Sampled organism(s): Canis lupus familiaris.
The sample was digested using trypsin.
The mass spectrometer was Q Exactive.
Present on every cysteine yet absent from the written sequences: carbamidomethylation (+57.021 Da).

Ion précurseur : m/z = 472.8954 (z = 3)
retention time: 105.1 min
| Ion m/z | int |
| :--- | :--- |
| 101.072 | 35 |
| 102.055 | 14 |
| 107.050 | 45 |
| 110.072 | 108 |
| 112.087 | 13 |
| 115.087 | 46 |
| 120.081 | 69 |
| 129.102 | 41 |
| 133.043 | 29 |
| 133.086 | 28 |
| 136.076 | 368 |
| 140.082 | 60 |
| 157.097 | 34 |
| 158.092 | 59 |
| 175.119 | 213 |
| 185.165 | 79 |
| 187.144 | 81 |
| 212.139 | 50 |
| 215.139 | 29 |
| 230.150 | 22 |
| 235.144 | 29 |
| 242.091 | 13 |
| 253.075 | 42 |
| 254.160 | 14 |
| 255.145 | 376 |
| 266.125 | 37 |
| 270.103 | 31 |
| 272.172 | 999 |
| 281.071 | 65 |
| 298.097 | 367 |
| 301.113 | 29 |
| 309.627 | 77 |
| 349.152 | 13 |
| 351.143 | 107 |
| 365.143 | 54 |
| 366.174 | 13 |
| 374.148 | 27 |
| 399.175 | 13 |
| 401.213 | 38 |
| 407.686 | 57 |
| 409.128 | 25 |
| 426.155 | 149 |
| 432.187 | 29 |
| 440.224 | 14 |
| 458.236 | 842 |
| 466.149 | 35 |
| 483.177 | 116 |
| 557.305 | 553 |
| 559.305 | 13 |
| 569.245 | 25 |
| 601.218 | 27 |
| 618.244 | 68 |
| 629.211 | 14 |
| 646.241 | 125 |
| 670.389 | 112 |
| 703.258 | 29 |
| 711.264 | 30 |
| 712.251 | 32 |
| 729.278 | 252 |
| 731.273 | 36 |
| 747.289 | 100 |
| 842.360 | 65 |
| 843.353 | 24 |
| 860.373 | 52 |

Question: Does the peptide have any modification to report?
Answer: No, none.

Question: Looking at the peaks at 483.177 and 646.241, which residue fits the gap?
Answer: They sit 163.064 apart, and that matches tyrosine (Y) (residue mass 163.063).

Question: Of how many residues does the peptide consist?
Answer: It contains 12 residues.

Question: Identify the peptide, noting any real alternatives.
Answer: CHQGYTLVGEPR [high, 99%]

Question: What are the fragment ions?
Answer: 101.072 [immonium Q]; 102.055 [immonium E]; 110.072 [immonium H]; 112.087 [immonium R-NH3]; 129.102 [internal VG-CO]; 133.043 [a1]; 136.076 [immonium Y]; 157.097 [internal VG]; 158.092 [y1-NH3]; 175.119 [y1]; 187.144 [internal TL-CO]; 215.139 [internal TL]; 242.091 [b4^2]; 254.160 [y2-H2O]; 255.145 [y2-NH3]; 266.125 [internal HQ]; 270.103 [a2]; 272.172 [y2]; 298.097 [b2]; 349.152 [internal QGY]; 365.143 [b6-H2O^2]; 374.148 [b6^2]; 401.213 [y3]; 409.128 [b3-NH3]; 426.155 [b3]; 440.224 [y4-H2O]; 458.236 [y4]; 466.149 [b4-NH3]; 483.177 [b4]; 557.305 [y5]; 618.244 [a5]; 629.211 [b5-NH3]; 646.241 [b5]; 670.389 [y6]; 729.278 [b6-H2O]; 747.289 [b6]; 842.360 [b7-H2O]; 843.353 [b7-NH3]; 860.373 [b7]

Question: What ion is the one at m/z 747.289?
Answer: m/z 747.289 corresponds to b6, i.e. the first 6 residues (CHQGYT), charge 1+.

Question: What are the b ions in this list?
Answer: b2, b3, b4, b5, b6 and b7.

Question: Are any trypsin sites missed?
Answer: Zero.

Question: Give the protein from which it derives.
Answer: Complement component 4 binding protein alpha (LOC100855476, A0A8C0YYV5), residues 463 to 474.